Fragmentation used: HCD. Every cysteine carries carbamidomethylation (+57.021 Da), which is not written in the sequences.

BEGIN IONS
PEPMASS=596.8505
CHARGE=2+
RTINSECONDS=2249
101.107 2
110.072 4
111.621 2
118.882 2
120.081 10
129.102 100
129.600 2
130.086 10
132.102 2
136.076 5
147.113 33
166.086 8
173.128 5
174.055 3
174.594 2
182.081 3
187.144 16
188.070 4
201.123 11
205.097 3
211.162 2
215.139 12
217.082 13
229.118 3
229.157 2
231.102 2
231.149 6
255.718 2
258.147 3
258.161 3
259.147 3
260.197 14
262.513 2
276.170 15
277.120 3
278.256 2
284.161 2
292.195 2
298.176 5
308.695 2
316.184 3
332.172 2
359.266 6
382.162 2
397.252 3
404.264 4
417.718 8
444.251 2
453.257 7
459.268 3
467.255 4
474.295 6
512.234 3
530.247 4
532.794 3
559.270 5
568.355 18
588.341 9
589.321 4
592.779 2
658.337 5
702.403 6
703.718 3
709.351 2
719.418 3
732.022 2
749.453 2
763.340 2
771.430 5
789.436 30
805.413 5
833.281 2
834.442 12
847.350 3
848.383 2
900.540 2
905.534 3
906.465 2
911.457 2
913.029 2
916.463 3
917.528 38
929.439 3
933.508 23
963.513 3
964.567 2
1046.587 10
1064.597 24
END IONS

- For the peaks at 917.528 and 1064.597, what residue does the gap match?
  The distance between the peaks is 147.069, which fits the residue mass of phenylalanine (F), 147.068.

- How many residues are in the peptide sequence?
  Length: 10 residues.

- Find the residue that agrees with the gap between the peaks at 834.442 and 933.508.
  It works out to 99.066, which fits valine (V) (residue mass 99.068).

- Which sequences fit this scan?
  KFKSLDDVIK
Probability correct: 99%

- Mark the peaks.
  129.102 = y1-H2O, 917.528 = y8, 147.113 = y1, 789.436 = y7, 1064.597 = y9, 933.508 = b8, 276.170 = b2, 260.197 = y2, 834.442 = b7, 201.123 = SL internal, 1046.587 = b9, 130.086 = y1-NH3, 120.081 = imm. F, 588.341 = precursor-NH3²⁺, 417.718 = b7²⁺, 702.403 = y6, 474.295 = y4, 359.266 = y3, 173.128 = SL-CO internal, 771.430 = y7-H2O, 404.264 = b3, 467.255 = b8²⁺, 589.321 = y5, 229.118 = LD internal, 459.268 = y8²⁺, 258.161 = b2-H2O, 259.147 = b2-NH3, 101.107 = a1

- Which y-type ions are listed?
  y1, y2, y3, y4, y5, y6, y7, y8 and y9.

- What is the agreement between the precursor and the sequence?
  Theoretical m/z = 596.8504, thus error = +0.1 ppm.

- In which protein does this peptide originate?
  Aldehyde dehydrogenase 1A1 (ALDH1A1, P00352), residues 410 to 419.